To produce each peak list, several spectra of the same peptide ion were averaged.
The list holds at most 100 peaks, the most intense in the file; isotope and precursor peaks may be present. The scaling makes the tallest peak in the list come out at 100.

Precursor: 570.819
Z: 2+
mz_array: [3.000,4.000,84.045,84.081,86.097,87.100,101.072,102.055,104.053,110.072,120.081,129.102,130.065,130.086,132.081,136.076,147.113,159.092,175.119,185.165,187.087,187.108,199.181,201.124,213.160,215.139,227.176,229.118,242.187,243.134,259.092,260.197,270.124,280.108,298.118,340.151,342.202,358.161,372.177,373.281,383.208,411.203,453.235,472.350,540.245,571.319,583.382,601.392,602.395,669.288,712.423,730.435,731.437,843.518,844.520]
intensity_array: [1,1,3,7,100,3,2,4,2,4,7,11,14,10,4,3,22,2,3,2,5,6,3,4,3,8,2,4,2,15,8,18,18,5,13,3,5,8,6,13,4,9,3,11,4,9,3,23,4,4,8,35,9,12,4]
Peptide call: Q[Gln->pyro-Glu]WLEEVLLK (0.99)
Modifications: cyclisation to pyroglutamate on Q1
Chemical formula: C55H85N11O15
Backbone bonds with an ion: 7 of 8
Order not shown by the fragments: Q1-W2
What each peak is:
147.11 → y1
260.20 → y2
373.28 → y3
472.35 → y4
601.39 → y5
730.44 → y6
843.52 → y7
298.12 → b2
411.20 → b3
540.25 → b4
669.29 → b5
129.10 → y1-H2O
130.09 → y1-NH3
242.19 → y2-H2O
583.38 → y5-H2O
712.42 → y6-H2O
280.11 → b2-H2O
84.05 → a1
270.12 → a2
383.21 → a3
185.17 → VL-CO internal
199.18 → LL-CO internal
201.12 → EV-CO internal
213.16 → VL internal
215.14 → LE-CO internal
227.18 → LL internal
229.12 → EV internal
243.13 → LE internal
259.09 → EE internal
340.15 → EEV-H2O internal
342.20 → EVL internal
358.16 → EEV internal
372.18 → LEE internal
84.08 → K-NH3 immonium
86.10 → L/I immonium
102.06 → E immonium
159.09 → W immonium
87.10 → L/I immonium 13C
602.40 → y5 13C
731.44 → y6 13C
844.52 → y7 13C

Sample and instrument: organism=Escherichia coli. Peptide fragmentation: HCD.